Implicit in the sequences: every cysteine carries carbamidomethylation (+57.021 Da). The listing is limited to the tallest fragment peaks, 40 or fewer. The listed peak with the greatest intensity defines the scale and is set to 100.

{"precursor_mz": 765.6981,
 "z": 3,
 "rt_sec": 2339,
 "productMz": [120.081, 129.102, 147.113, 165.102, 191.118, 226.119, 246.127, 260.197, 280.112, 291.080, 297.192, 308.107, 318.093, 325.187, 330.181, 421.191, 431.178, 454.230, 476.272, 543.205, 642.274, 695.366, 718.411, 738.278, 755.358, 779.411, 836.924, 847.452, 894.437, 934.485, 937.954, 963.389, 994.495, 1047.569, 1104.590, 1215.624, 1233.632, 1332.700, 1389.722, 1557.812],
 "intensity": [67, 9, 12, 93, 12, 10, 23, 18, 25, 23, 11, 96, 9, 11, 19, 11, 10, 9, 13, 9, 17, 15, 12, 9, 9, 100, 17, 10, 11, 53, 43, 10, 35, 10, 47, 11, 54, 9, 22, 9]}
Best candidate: FCLSDDPAGVEGISENKSELK 0.99
Elemental formula: C97H155N25O37S | Monoisotopic mass: 2294.0736 Da | Intensity explained: 78% | Bonds covered: 16 of 20 | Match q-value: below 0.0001 | Measured neutral mass: 2294.072 Da
Annotated peaks: 120.08 is F immonium, 129.10 is y1-H2O, 147.11 is y1, 226.12 is internal-PAG, 260.20 is y2, 280.11 is a2, 308.11 is b2, 318.09 is internal-SDD, 325.19 is internal-PAGV, 421.19 is b3, 431.18 is internal-LSDD, 454.23 is internal-PAGVE, 476.27 is y4, 695.37 is y13^2, 718.41 is y6, 738.28 is b6, 779.41 is y15^2, 836.92 is y16^2, 847.45 is y7, 894.44 is y17^2, 934.49 is y8, 937.95 is y18^2, 963.39 is b9, 994.50 is y19^2, 1047.57 is y9, 1104.59 is y10, 1215.62 is y11-H2O, 1233.63 is y11, 1332.70 is y12, 1389.72 is y13, 1557.81 is y15

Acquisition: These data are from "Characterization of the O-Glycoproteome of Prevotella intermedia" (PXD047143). The analysed material came from Prevotella intermedia ATCC 25611 = DSM 20706. For digestion, trypsin was used. Acquisition was done on Orbitrap Fusion Lumos.